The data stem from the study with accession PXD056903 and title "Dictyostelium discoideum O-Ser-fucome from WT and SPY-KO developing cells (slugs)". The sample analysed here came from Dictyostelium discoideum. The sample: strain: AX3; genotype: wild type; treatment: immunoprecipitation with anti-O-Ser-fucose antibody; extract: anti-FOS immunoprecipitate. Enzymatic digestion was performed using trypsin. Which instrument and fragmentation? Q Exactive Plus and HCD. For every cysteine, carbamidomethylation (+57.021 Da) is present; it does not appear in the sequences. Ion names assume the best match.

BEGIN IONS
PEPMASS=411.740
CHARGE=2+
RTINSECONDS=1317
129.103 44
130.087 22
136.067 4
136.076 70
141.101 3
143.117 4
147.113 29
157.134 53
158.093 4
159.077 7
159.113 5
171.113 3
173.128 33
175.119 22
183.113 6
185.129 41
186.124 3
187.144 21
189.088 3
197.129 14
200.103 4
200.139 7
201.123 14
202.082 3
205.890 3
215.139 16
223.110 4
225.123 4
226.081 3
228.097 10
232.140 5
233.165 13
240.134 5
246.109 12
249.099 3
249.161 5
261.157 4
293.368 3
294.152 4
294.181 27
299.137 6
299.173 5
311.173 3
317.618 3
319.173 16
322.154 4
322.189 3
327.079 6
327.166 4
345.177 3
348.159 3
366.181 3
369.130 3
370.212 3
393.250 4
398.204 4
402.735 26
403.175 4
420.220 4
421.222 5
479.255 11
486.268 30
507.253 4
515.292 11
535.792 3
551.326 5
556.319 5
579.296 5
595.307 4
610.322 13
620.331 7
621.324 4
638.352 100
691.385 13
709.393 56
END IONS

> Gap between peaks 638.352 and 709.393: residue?
The spacing comes out at 71.041. That corresponds to alanine (A), residue mass 71.037.

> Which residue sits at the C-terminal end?
Lysine, K.

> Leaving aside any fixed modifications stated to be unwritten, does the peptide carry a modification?
Nope.

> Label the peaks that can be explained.
y1 +K 147.113 | y2 +F 294.181 | y3 +V 393.250 | y6 +SGT 638.352 | y7 +A 709.393 | b2 +IA 185.129 | y1-H2O 129.103 | y1-NH3 130.087 | y6-NH3 621.324 | y7-H2O 691.385 | b4-H2O 311.173 | a2 157.134 | precursor-H2O++ 402.735 | internal AS 159.077 | internal TV-CO 173.128 | internal TV-H2O 183.113 | internal TV 201.123 | internal SGT-H2O 228.097 | internal SGT 246.109 | internal SGTV 345.177

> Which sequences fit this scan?
* IASGTVFK - 0.98

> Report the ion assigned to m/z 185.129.
Peak at m/z 185.129, assigned b2: the first 2 residues (IA), charge 1+.

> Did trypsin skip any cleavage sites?
There are none.